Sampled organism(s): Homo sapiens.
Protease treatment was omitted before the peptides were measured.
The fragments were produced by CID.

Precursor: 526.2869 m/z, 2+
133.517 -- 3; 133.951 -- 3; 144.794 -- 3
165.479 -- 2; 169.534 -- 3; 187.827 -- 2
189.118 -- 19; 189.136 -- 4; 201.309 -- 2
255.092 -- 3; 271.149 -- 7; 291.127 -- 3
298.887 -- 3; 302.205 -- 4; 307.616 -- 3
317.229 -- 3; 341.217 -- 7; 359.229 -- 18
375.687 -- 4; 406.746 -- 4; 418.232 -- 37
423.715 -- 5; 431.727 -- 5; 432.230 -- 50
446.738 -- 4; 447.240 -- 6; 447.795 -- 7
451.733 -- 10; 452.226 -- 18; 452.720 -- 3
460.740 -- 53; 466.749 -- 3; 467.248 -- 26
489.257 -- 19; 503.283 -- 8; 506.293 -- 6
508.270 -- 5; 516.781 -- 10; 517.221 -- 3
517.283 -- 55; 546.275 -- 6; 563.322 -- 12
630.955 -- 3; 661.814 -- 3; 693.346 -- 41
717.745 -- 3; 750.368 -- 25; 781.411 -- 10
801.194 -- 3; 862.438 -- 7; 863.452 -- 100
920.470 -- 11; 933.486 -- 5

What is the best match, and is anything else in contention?
NRFAGFGIGL [very high]

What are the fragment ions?
271.149 = b2+, 302.205 = y3+, 341.217 = y4-H2O+, 359.229 = y4+, 375.687 = b7++, 423.715 = b8-NH3++, 432.230 = b8++, 451.733 = b9-H2O++, 452.226 = b9-NH3++, 460.740 = b9++, 489.257 = b4+, 506.293 = y5+, 517.283 = p-H2O++, 546.275 = b5+, 563.322 = y6+, 693.346 = b6+, 750.368 = b7+, 863.452 = b8+, 920.470 = b9+

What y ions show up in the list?
y3, y4, y5 and y6.

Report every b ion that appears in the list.
b2, b4, b5, b6, b7, b8 and b9.

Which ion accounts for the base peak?
Peak m/z 863.452 -> b8+: the first 8 residues (NRFAGFGI), charge 1+.